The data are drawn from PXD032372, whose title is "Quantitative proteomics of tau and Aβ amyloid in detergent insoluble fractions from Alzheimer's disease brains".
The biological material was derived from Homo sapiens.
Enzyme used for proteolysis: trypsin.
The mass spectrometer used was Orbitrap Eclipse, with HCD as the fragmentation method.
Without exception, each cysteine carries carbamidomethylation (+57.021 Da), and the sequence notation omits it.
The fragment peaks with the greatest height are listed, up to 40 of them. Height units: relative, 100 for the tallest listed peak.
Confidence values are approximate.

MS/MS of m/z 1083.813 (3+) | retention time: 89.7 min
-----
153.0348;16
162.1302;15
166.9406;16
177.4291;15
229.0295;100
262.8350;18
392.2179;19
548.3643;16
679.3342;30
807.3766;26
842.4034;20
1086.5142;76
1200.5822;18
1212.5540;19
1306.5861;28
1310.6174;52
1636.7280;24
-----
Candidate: YESLHISDDVFGESGPDSGGNPFYSTSAASR (60%); or other (40%)
Fragment matches:
679.33  y7
807.38  y16++
842.40  y8
1086.51  y10
1200.58  y11
1306.59  b11
1636.73  b15